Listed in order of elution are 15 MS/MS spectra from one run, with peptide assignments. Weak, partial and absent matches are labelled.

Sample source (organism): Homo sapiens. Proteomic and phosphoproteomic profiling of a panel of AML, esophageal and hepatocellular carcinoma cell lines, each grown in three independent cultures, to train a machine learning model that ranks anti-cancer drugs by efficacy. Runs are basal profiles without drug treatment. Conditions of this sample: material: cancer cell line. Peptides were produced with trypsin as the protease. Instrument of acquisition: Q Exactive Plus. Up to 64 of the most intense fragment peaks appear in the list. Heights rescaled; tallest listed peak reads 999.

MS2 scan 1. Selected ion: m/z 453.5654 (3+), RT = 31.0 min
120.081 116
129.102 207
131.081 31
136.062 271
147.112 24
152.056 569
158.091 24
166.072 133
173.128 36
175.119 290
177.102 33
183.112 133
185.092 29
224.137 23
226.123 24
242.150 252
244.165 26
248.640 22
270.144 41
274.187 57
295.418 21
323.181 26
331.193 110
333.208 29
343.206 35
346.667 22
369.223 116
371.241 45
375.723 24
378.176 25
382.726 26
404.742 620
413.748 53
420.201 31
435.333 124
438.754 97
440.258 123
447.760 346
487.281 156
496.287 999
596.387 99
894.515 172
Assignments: {"y1": 175.12, "y2": 274.19, "y3": 371.24, "y5": 596.39, "y8": 894.52, "y8(2+)": 447.76, "y9(2+)": 496.29, "y9(3+)": 331.19, "y1-17": 158.09, "y6-18(2+)": 333.21, "y8-18(2+)": 438.75, "y9-18(2+)": 487.28, "b3-98": 270.14, "SP internal": 185.09}
Peptide call: SS[Phospho]LPPNSPKPVR, probability 0.50; S[Phospho]SLPPNSPKPVR, probability 0.45

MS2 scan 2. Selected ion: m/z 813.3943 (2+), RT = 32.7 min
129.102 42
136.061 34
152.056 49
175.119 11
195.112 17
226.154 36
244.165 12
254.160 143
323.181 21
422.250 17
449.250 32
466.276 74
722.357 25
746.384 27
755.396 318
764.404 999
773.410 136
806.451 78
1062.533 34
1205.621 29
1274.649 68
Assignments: {"y1": 175.12, "y4": 466.28, "y8": 806.45, "y12": 1205.62, "b2": 254.16, "y4-17": 449.25, "y13-98": 1274.65, "b3-98": 323.18, "b4-98": 422.25, "b7-98": 722.36, "b11-98": 1062.53, "p-98(2+)": 764.40, "PP internal": 195.11}
Peptide call: RPS[Phospho]VNGEPGSVPPPR, probability 0.90

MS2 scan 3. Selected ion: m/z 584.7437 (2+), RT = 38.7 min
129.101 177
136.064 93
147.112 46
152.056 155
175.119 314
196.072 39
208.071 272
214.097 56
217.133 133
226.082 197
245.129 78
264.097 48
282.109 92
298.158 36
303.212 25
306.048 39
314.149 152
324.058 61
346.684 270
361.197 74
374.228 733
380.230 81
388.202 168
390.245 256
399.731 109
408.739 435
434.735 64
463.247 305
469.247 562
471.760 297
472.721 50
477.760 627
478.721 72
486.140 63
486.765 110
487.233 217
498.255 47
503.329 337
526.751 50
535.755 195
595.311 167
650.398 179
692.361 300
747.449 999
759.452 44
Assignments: {"y1": 175.12, "y2": 303.21, "y3": 390.25, "y4": 503.33, "y5": 650.40, "y6": 747.45, "y6(2+)": 374.23, "y7-98(2+)": 408.74, "b3-98": 324.06, "p-98(2+)": 535.76, "PF-28 internal": 217.13, "PF internal": 245.13}
Peptide call: S[Phospho]SS[Phospho]PFLSKR, probability 0.60; SS[Phospho]S[Phospho]PFLSKR, probability 0.35

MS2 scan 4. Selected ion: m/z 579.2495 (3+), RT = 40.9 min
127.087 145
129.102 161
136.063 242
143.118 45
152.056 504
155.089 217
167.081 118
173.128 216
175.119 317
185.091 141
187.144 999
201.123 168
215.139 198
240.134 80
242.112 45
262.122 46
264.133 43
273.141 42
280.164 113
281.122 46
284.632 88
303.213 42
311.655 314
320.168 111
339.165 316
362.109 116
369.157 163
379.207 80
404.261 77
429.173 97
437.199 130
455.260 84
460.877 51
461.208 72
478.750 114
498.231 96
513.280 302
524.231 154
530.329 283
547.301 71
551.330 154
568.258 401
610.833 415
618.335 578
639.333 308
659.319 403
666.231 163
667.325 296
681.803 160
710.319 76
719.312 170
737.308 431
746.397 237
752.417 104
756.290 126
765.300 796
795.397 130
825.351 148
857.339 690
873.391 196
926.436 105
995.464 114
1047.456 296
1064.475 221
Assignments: {"y1": 175.12, "y2": 303.21, "y3": 404.26, "y4": 551.33, "y6": 795.40, "y7": 926.44, "b2": 201.12, "y8-98": 995.46, "y8-98(2+)": 498.23, "b3-18": 240.13, "a2": 173.13}
Peptide call: LSGPSNSS[Phospho]MEDFTKR, probability 0.85

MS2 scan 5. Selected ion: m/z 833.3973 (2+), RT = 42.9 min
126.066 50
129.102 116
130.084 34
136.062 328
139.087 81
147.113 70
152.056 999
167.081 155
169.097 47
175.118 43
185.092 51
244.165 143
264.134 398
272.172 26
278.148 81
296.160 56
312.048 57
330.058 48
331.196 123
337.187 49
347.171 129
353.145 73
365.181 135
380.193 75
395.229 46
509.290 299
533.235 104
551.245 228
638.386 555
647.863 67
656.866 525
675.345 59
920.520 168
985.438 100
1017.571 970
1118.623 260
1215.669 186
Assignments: {"y1": 147.11, "y2": 244.17, "y3": 331.20, "y6": 638.39, "y9": 920.52, "y10": 1017.57, "y10(2+)": 509.29, "y11": 1118.62, "y12": 1215.67, "y13(2+)": 656.87, "y1-18": 129.10, "y1-17": 130.08, "y13-18(2+)": 647.86, "b4-98": 353.15, "b6-98": 551.25, "SP-18 internal": 167.08, "SP internal": 185.09, "PPT-18 internal": 278.15, "PPT internal": 296.16, "PPGQ internal": 380.19, "PPIS internal": 395.23}
Peptide call: GES[Phospho]PPTPPGQPPISPK, probability 0.99

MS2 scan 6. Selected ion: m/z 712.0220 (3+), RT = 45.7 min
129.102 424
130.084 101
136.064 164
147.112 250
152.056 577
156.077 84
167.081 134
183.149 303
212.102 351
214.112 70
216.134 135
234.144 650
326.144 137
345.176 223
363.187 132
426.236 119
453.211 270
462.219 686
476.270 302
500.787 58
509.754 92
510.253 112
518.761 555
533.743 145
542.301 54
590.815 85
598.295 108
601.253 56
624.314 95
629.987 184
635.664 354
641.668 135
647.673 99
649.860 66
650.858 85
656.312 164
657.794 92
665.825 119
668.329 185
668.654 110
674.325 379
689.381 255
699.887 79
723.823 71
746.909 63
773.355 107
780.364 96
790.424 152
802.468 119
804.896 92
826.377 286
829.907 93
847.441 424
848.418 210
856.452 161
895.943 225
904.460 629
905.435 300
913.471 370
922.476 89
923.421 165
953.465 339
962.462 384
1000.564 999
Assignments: {"y1": 147.11, "y2": 234.14, "y3": 363.19, "y4": 476.27, "y6": 689.38, "y7": 802.47, "y9": 1000.56, "y9(2+)": 500.79, "y14(2+)": 804.90, "y15(2+)": 848.42, "y16(2+)": 905.44, "y17(2+)": 962.46, "b14(2+)": 780.36, "y1-18": 129.10, "y1-17": 130.08, "y2-18": 216.13, "y3-18": 345.18, "y10-98(2+)": 542.30, "y12-18(2+)": 674.33, "y16-98(2+)": 856.45, "y17-98(2+)": 913.47, "b10-98(2+)": 518.76, "b12-18(2+)": 657.79, "a2": 183.15, "PN internal": 212.10, "PNN internal": 326.14, "PTIN internal": 426.24, "PNNSSR internal": 656.31}
Peptide call: LPNNSSRPST[Phospho]PTINVLESK, probability 0.90

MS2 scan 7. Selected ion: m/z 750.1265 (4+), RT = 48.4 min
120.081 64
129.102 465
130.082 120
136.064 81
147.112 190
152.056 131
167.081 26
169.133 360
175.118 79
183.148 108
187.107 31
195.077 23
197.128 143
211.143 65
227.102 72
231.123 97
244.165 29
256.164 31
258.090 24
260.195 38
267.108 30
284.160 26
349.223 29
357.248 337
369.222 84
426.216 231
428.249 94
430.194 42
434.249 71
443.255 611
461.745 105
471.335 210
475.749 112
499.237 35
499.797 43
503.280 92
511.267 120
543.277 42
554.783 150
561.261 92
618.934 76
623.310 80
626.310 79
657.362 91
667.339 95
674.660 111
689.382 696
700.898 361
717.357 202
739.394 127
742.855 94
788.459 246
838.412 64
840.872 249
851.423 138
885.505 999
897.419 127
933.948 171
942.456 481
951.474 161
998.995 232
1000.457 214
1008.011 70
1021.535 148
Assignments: {"y1": 147.11, "y2": 260.20, "y4": 503.28, "y6": 689.38, "y7": 788.46, "y8": 885.51, "y8(2+)": 443.26, "y9(2+)": 499.80, "b5": 623.31, "b7": 851.42, "b7(2+)": 426.22, "b8(2+)": 475.75, "b9": 1021.54, "b9(2+)": 511.27, "b10(2+)": 554.78, "b18(2+)": 1000.46, "y1-18": 129.10, "y8-18(2+)": 434.25, "b2-17": 211.14, "b16-98(2+)": 838.41, "b18-98(2+)": 951.47, "b19-98(2+)": 1008.01, "PV-28 internal": 169.13, "VS internal": 187.11, "PV internal": 197.13, "PE internal": 227.10, "EH internal": 267.11, "PVS internal": 284.16, "SVEN internal": 430.19, "PVSVEN internal": 626.31}
Peptide call: VKEEHLDVASPDKASS[Phospho]PELPVSVENIK, probability 0.65; VKEEHLDVASPDKAS[Phospho]SPELPVSVENIK, probability 0.25; VKEEHLDVAS[Phospho]PDKASSPELPVSVENIK, probability 0.05

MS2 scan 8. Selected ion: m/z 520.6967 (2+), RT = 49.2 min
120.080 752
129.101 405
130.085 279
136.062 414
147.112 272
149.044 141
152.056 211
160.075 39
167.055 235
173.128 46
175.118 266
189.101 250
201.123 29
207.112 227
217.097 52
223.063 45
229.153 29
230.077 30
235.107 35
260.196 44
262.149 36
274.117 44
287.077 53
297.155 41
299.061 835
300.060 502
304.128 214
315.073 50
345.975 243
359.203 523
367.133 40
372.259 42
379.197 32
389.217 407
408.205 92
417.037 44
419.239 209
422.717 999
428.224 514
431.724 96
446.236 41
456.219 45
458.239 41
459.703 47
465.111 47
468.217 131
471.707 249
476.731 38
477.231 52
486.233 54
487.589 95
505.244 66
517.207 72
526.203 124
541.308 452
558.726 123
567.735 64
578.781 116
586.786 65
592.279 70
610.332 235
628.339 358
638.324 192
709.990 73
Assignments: {"y1": 175.12, "y2": 262.15, "y3": 359.20, "y4": 526.20, "b2": 315.07, "y4-98": 428.22, "y5-98": 541.31, "y6-98": 628.34, "b2-98": 217.10, "b3-98": 304.13, "a2": 287.08, "p-98(2+)": 471.71, "F immonium": 120.08}
Peptide call: S[Phospho]FSIS[Phospho]PSR, probability 0.99

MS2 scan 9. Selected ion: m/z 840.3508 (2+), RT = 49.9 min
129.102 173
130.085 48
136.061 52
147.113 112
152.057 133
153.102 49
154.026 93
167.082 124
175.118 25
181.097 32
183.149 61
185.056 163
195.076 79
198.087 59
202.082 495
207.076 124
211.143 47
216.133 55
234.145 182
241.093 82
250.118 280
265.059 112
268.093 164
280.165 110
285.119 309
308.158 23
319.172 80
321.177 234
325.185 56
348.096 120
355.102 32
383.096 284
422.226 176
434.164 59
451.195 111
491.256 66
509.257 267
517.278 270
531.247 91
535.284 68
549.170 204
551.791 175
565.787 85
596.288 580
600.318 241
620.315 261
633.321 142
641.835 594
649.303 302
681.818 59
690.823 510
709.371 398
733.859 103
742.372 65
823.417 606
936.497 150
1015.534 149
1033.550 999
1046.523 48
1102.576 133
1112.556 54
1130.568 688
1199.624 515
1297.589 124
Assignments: {"y1": 147.11, "y2": 234.15, "y3": 321.18, "y4": 422.23, "y5": 509.26, "y6": 596.29, "y7": 709.37, "y8": 823.42, "y9": 936.50, "y10": 1033.55, "y10(2+)": 517.28, "y12(2+)": 649.30, "b2": 202.08, "b3": 383.10, "y1-18": 129.10, "y1-17": 130.09, "y2-18": 216.13, "y10-18": 1015.53, "y11-98": 1102.58, "y11-98(2+)": 551.79, "y12-98": 1199.62, "y12-98(2+)": 600.32, "y13-98(2+)": 690.82, "b2-17": 185.06, "b3-98": 285.12, "b5-98": 549.17, "a3": 355.10, "PL-28 internal": 183.15, "PL internal": 211.14, "PS[Phospho] internal": 265.06, "PLN internal": 325.19}
Peptide call: SNT[Phospho]PS[Phospho]PLNLSSTSSK, probability 0.99

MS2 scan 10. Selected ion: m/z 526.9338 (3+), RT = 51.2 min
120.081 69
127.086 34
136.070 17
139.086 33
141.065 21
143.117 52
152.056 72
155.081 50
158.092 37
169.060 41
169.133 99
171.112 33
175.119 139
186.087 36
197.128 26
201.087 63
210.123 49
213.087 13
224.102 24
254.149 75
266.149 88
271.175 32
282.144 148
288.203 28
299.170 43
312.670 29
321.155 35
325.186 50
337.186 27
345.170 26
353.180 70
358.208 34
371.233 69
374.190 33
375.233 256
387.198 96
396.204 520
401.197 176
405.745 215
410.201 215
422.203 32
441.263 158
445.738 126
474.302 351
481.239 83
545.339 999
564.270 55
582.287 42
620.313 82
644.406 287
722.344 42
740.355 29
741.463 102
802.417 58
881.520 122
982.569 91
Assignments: {"y1": 175.12, "y2": 288.20, "y3": 375.23, "y4": 474.30, "y5": 545.34, "y6": 644.41, "y7": 741.46, "y7(2+)": 371.23, "b2": 186.09, "b3": 299.17, "y3-17": 358.21, "y8-98(2+)": 405.75, "y9-98": 881.52, "y9-98(2+)": 441.26, "y10-98": 982.57, "b2-17": 169.06, "b3-17": 282.14, "b4-17": 353.18, "b5-18": 481.24, "b6-18": 582.29, "b8-98": 740.36, "a2": 158.09, "a3": 271.18, "GL-28 internal": 143.12, "PV-28 internal": 169.13, "GL internal": 171.11, "PV internal": 197.13, "AE internal": 201.09}
Peptide call: QGLAETAS[Phospho]PVAVSLR, probability 0.99

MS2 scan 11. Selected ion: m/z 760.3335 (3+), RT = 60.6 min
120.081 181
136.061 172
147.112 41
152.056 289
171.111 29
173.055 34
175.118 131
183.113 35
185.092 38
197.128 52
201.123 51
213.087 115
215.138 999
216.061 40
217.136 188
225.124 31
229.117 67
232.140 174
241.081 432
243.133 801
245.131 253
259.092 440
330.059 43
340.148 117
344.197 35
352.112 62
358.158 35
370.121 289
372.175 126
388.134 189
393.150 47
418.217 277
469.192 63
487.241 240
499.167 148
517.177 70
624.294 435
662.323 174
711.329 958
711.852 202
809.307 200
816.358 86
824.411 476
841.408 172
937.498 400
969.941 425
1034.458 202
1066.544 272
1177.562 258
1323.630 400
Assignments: {"y1": 175.12, "y2": 232.14, "y3": 418.22, "y6": 809.31, "b2": 243.13, "b3": 372.18, "y4-98": 487.24, "y5-98": 624.29, "y6-98": 711.33, "y7-98": 824.41, "y8-98": 937.50, "y9-98": 1066.54, "y11-98": 1323.63, "y11-98(2+)": 662.32, "y12-98(2+)": 711.85, "y13-18(2+)": 816.36, "y16-98(2+)": 969.94, "y17-98(2+)": 1034.46, "b2-18": 225.12, "a2": 215.14, "LS-18 internal": 183.11, "LS internal": 201.12, "EV internal": 229.12, "EE-18 internal": 241.08, "EE internal": 259.09, "EEV-18 internal": 340.15, "EEV internal": 358.16, "EEE-18 internal": 370.12, "EEE internal": 388.13, "EEEE internal": 517.18}
Peptide call: IEEEEEVEQELLSHS[Phospho]WGR, probability 0.98

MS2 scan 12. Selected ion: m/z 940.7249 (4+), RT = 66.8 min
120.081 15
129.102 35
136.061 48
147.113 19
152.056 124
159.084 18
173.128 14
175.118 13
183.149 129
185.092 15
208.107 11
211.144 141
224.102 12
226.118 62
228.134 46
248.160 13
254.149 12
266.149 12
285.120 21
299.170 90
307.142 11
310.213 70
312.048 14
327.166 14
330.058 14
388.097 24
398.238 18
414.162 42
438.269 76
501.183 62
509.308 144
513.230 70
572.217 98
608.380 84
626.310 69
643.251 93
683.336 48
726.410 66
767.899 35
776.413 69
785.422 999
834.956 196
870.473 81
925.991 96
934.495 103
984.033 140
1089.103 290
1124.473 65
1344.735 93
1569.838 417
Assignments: {"y1": 147.11, "y2": 248.16, "y12": 1344.74, "y14": 1569.84, "y14(2+)": 785.42, "y15(2+)": 834.96, "y16(2+)": 870.47, "y17(2+)": 934.50, "y18(2+)": 984.03, "y20(2+)": 1089.10, "y20(3+)": 726.41, "y1-18": 129.10, "y14-18(2+)": 776.41, "y17-17(2+)": 925.99, "b4-98": 285.12, "b5-98": 414.16, "b6-98": 513.23, "b7-98": 626.31, "b8-98": 683.34, "IP-28 internal": 183.15, "IP internal": 211.14, "PQ internal": 226.12, "VQ internal": 228.13, "VQA internal": 299.17, "PIV internal": 310.21, "VQAV internal": 398.24, "PIVQ internal": 438.27, "PIVQA internal": 509.31, "PIVQAV internal": 608.38, "F immonium": 120.08}
Peptide call: S[Phospho]ASGEVLGSWGGSGGTIPIVQAVPQGAETPRPLFQTK, probability 0.50; SAS[Phospho]GEVLGSWGGSGGTIPIVQAVPQGAETPRPLFQTK, probability 0.35

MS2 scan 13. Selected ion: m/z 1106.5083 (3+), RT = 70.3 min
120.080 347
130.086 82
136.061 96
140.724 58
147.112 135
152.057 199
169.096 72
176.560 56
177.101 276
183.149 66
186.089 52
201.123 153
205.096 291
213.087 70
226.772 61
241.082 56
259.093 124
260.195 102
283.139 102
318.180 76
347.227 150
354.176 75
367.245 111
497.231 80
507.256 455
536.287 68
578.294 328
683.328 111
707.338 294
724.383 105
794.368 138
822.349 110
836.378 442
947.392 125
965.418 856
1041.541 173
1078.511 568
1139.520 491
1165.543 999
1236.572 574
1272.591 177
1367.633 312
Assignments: {"y1": 147.11, "y2": 260.20, "y3": 347.23, "y4": 507.26, "y5": 578.29, "y6": 707.34, "y6(2+)": 354.18, "y7": 836.38, "y8": 965.42, "y9": 1078.51, "y10": 1165.54, "b2": 205.10, "b3": 318.18, "b11": 1139.52, "b12": 1236.57, "y1-17": 130.09, "b11-98": 1041.54, "a2": 177.10, "PA internal": 169.10, "AN internal": 186.09, "LS internal": 201.12, "EE-18 internal": 241.08, "EE internal": 259.09, "PAN internal": 283.14, "PLR internal": 367.25, "F immonium": 120.08}
Peptide call: GFLSSGGS[Phospho]PLRPANASLEEMASLEEEAC[Carbamidomethyl]SLK, probability 0.65; GFLSS[Phospho]GGSPLRPANASLEEMASLEEEAC[Carbamidomethyl]SLK, probability 0.20; GFLS[Phospho]SGGSPLRPANASLEEMASLEEEAC[Carbamidomethyl]SLK, probability 0.15

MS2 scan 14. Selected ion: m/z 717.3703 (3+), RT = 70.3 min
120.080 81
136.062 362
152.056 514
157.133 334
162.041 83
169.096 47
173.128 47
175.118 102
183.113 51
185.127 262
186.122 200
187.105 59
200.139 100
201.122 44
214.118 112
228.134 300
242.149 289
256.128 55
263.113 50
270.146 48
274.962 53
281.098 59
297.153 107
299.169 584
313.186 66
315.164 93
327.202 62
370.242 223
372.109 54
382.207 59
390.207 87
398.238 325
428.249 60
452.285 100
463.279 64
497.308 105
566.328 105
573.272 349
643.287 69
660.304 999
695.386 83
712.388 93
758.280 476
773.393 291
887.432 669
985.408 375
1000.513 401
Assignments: {"y1": 175.12, "y3": 390.21, "y6": 758.28, "y8": 985.41, "b2": 185.13, "b3": 299.17, "b4": 398.24, "b5": 497.31, "b7": 712.39, "y5-98": 573.27, "y6-98": 660.30, "y7-98": 773.39, "y8-98": 887.43, "y9-98": 1000.51, "a2": 157.13, "a4": 370.24, "SV-18 internal": 169.10, "LS-28 internal": 173.13, "LS-18 internal": 183.11, "NV-28 internal": 186.12, "SV internal": 187.11, "LN-28 internal": 200.14, "LS internal": 201.12, "NV internal": 214.12, "LN internal": 228.13, "LQ internal": 242.15, "VQS-18 internal": 297.15, "NVV internal": 313.19, "VQS internal": 315.16, "LNV internal": 327.20, "QSVL internal": 428.25}
Peptide call: ALNVVQSVLQINLSNS[Phospho]TNR, probability 0.90; ALNVVQSVLQINLSNST[Phospho]NR, probability 0.05

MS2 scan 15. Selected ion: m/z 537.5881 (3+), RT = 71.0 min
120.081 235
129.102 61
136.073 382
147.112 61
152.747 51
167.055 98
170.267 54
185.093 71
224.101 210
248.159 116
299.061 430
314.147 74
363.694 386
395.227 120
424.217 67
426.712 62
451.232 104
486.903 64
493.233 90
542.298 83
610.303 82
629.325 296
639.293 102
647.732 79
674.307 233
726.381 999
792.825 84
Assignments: {"y1": 147.11, "y2": 248.16, "y3": 395.23, "y4": 542.30, "y5": 629.33, "y6": 726.38, "y6(2+)": 363.69, "y1-18": 129.10, "b3-98": 224.10, "b5-98": 424.22, "b7-98": 674.31, "PS internal": 185.09, "F immonium": 120.08, "Y immonium": 136.07}
Peptide call: S[Phospho]PGSISYLPSFFTK, probability 0.65; SPGSIS[Phospho]YLPSFFTK, probability 0.15; SPGS[Phospho]ISYLPSFFTK, probability 0.15